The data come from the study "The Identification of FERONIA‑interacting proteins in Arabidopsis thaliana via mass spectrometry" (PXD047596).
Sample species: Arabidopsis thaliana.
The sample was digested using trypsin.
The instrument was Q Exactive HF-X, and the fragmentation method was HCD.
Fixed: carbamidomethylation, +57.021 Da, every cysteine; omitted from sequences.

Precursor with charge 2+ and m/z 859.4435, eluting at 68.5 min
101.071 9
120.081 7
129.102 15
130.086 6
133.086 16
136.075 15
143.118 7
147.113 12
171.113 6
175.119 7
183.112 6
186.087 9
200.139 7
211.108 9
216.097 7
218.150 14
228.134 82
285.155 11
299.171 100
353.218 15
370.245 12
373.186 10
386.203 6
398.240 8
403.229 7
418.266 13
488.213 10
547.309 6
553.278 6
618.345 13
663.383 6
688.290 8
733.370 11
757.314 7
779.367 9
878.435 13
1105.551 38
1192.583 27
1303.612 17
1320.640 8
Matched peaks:
mz,ion
101.071,Q immonium
120.081,F immonium
129.102,y1-H2O
130.086,y1-NH3
143.118,int AV-CO
147.113,y1
171.113,int AV
186.087,int NA
200.139,a2
211.108,b2-NH3
216.097,int QS
218.150,y2
228.134,b2
285.155,int NAV
299.171,b3
370.245,a4
373.186,int PFQ
386.203,int AVQS
398.240,b4
418.266,y4
488.213,int PFQD
547.309,y5
553.278,y10++
618.345,y6
688.290,int PFQDAE
733.370,y7
1105.551,y10
1192.583,y11
1303.612,y12-NH3
1320.640,y12
ID: LNAVQSPFQDAESIAK
Est. probability: 0.99
PTMs: none
Molecular formula: C75H120N20O26
Calculated mass: 1716.8683 Da
Mass error: +2.4 ppm
Bond coverage: 11 of 15
Residues whose order the peaks leave open: L1-N2, P7-Q9, S13-I14